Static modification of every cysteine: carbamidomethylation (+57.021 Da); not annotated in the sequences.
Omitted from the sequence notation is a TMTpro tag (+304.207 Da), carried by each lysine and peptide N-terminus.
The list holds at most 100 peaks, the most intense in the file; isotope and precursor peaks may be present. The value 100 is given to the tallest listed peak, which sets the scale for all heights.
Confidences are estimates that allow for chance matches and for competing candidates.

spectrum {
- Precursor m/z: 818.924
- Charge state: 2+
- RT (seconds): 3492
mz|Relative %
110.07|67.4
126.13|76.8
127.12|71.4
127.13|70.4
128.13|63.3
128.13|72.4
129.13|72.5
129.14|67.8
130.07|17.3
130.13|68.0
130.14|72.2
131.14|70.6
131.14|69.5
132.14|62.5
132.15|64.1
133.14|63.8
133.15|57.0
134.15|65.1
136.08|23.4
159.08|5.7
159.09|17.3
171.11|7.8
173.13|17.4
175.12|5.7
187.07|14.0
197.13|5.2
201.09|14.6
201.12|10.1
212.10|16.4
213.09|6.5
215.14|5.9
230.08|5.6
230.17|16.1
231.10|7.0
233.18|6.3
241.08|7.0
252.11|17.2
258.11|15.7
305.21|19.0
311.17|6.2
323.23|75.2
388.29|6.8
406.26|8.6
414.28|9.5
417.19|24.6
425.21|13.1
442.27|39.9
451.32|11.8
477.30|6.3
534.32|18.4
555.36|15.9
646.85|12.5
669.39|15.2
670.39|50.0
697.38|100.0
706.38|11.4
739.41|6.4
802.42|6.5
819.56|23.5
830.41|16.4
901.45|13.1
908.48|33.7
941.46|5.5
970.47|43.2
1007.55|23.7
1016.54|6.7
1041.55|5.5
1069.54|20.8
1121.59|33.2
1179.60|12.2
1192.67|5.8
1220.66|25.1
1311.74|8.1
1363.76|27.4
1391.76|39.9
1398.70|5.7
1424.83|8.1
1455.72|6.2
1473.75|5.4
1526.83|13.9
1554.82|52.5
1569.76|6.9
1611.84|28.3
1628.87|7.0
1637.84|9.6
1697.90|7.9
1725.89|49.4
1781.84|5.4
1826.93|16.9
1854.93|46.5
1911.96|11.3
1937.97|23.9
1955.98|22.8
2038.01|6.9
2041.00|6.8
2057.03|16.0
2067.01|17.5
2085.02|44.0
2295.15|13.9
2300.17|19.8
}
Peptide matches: {"TAGYPNVNVHNF": 0.99}
Chemical formula: C68[13C]7H110N18[15N]2O21
Theoretical neutral mass: 1635.8330 Da
Matched intensity: 57%
Bonds covered: 8 of 11
Protein's organism: Rattus norvegicus
Measured neutral mass: 1635.833 Da
Termini: one end was not made by the enzyme
Order not fixed by the main ion series: P5-N6, H10-F12
Marked peaks: 110.07 [imm(H)], 126.13 [reporter ion], 127.12 [reporter ion], 127.13 [reporter ion], 128.13 [reporter ion], 128.13 [reporter ion], 129.13 [reporter ion], 129.14 [reporter ion], 130.13 [reporter ion], 130.14 [reporter ion], 131.14 [reporter ion], 131.14 [reporter ion], 132.14 [reporter ion], 132.15 [reporter ion], 133.14 [reporter ion], 133.15 [reporter ion], 134.15 [reporter ion], 136.08 [imm(Y)], 305.21 [intact tag], 311.17 [PNV internal], 406.26 [b1], 417.19 [y3], 425.21 [PNVN internal], 477.30 [b2], 534.32 [b3], 669.39 [a4], 697.38 [b4], 908.48 [b6], 1007.55 [b7], 1121.59 [b8], 1192.67 [a9], 1220.66 [b9]

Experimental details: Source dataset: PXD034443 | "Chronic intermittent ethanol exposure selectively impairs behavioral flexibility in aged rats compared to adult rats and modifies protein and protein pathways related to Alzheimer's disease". Source organism: Rattus norvegicus. The sample: material: hippocampus; time: young adult (8 weeks old at start); tmt mix: ethanol gavage and water gavage rats; fraction: 24. Protease for the digest: trypsin. Instrument: Q Exactive HF.